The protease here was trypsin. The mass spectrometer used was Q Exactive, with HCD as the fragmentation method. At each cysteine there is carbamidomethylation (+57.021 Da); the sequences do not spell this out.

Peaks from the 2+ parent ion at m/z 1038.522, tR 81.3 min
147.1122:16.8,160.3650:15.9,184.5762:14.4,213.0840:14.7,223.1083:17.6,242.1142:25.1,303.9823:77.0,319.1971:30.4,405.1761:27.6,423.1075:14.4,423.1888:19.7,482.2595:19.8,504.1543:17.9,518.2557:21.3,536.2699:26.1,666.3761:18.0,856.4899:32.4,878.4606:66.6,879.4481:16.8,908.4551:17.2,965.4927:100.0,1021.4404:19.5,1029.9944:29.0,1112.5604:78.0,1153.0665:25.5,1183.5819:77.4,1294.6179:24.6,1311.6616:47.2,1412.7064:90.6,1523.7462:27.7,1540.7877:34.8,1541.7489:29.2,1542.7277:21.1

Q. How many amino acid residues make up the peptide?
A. A total of 19 residues.

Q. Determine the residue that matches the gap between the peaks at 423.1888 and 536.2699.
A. Here the gap is 113.0811, a match for leucine or isoleucine (L/I) with its residue mass of 113.0841.

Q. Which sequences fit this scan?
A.
1. TASYLQTQAFSPDALYTAK | 99%

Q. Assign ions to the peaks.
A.
147.1122	y1
319.1971	y3
482.2595	y4
666.3761	y6
878.4606	y8
965.4927	y9
1112.5604	y10
1183.5819	y11
1311.6616	y12
1412.7064	y13
423.1888	b4
536.2699	b5
1294.6179	y12-NH3
1523.7462	y14-NH3
242.1142	b3-H2O
405.1761	b4-H2O
518.2557	b5-H2O
1029.9944	p-NH3²⁺

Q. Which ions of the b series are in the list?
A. b4 and b5.

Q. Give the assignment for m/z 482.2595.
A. The ion y4 accounts for m/z 482.2595: the last 4 residues (YTAK), charge 1+.

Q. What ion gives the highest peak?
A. The peak at m/z 965.4927 is y9: the last 9 residues (SPDALYTAK), charge 1+.

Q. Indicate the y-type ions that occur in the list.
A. y1, y3, y4, y6, y8, y9, y10, y11, y12 and y13.